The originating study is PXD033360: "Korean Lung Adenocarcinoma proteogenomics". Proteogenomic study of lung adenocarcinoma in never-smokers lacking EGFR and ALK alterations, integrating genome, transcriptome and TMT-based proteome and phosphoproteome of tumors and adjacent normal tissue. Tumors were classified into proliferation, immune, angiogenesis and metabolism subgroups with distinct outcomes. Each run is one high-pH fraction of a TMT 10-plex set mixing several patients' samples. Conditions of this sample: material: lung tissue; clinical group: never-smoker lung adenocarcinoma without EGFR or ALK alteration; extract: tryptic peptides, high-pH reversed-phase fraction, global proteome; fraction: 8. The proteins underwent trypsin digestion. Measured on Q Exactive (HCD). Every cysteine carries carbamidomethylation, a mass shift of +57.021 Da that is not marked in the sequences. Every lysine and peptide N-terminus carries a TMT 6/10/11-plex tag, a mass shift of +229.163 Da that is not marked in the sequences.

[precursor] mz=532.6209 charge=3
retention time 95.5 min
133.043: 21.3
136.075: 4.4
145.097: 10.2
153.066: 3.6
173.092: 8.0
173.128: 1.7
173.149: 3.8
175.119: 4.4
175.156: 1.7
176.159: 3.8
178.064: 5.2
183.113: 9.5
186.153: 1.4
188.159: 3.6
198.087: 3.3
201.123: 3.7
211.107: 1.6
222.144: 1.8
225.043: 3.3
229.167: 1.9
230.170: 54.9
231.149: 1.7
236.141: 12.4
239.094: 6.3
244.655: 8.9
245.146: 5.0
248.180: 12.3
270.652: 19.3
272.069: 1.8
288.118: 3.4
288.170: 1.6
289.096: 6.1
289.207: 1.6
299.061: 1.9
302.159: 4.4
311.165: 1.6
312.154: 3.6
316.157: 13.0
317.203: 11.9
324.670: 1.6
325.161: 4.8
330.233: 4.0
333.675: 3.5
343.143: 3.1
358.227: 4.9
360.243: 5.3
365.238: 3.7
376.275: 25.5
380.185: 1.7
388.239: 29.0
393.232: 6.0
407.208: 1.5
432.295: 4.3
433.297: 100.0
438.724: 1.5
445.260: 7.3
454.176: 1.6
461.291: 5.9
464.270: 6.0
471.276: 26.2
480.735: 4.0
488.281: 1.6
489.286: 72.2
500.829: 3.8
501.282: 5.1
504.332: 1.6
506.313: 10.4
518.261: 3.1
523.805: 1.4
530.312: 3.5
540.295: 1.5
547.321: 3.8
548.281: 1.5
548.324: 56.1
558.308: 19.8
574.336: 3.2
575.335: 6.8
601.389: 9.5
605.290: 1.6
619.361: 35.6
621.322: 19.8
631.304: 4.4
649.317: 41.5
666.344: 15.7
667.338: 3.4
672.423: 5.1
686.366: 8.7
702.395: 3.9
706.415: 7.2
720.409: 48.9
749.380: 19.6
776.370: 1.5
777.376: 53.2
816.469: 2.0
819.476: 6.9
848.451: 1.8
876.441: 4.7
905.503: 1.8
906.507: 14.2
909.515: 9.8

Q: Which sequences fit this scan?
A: SATCQVTADGK
Confidence in the match: 0.99

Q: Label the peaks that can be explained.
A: 433.297 y2 | 489.286 b3 | 548.324 y3 | 230.170 intact tag | 777.376 b5 | 720.409 y5 | 649.317 b4 | 619.361 y4 | 388.239 b2 | 471.276 b3-H2O | 376.275 y1 | 133.043 imm. C(cam) | 621.322 a4 | 749.380 a5 | 317.203 b1 | 145.097 AT-CO internal | 183.113 VT-H2O internal | 173.092 AT internal | 819.476 y6 | 289.096 CQ internal | 461.291 a3 | 360.243 a2 | 876.441 b6 | 631.304 b4-H2O | 702.395 y5-H2O | 201.123 VT internal | 530.312 y3-H2O | 288.118 TAD internal | 848.451 a6 | 173.128 VT-CO internal | 289.207 a1